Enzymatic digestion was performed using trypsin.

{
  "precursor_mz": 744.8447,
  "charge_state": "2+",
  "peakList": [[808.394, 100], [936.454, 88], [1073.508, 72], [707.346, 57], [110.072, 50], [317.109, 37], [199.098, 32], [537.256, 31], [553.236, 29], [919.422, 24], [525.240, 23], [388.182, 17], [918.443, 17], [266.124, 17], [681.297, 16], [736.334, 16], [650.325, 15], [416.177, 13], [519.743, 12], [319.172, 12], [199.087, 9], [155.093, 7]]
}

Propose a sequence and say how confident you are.
- SDNVHQTGPAYSGR: 99%

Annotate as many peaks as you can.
{"808.394": "y8", "936.454": "y9", "1073.508": "y10", "707.346": "y7", "110.072": "imm. H", "317.109": "b3", "537.256": "y10++", "553.236": "b5", "919.422": "y9-NH3", "525.240": "a5", "388.182": "a4", "918.443": "y9-H2O", "266.124": "int. HQ", "681.297": "b6", "736.334": "parent-NH3++", "650.325": "y6", "416.177": "b4", "319.172": "y3"}

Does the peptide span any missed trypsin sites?
Missed sites: 0.

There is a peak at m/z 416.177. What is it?
That's b4 at m/z 416.177, in other words the first 4 residues (SDNV), charge 1+.

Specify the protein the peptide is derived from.
CEA cell adhesion molecule 4 (Ceacam4, F7FL34), residues 85 to 98.

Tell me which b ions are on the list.
b3, b4, b5 and b6.